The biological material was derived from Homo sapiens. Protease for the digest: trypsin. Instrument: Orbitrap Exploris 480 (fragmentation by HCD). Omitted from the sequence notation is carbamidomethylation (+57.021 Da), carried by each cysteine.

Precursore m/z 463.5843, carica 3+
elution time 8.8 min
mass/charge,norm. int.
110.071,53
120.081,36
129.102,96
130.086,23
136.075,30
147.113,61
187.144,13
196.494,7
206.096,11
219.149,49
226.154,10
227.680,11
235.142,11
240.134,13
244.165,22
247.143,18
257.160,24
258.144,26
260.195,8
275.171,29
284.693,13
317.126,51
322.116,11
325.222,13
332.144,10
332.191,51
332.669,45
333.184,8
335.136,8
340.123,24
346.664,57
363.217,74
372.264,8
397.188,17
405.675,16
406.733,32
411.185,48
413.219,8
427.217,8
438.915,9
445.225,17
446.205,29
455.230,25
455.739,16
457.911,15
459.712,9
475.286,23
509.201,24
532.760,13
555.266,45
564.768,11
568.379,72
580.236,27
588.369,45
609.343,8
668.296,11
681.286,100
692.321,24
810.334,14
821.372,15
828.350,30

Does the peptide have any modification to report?
No, none.

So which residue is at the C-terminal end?
Lysine, i.e. K.

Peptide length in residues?
It contains 11 residues.

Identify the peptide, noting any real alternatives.
RPWDHEPVKPK
Assignment confidence: 99%

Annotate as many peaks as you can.
110.071 = imm H, 129.102 = y1-H2O, 130.086 = y1-NH3, 147.113 = y1, 226.154 = y2-H2O, 244.165 = y2, 284.693 = y5^2+, 325.222 = internal-PVK, 346.664 = b5^2+, 372.264 = y3, 411.185 = b6^2+, 457.911 = precursor-NH3^3+, 459.712 = b7^2+, 555.266 = b4, 568.379 = y5, 692.321 = b5, 821.372 = b6

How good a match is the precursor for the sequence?
Expected m/z 463.5860; deviation -3.6 ppm.

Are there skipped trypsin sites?
The peptide contains none.

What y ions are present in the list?
y1, y2, y3 and y5.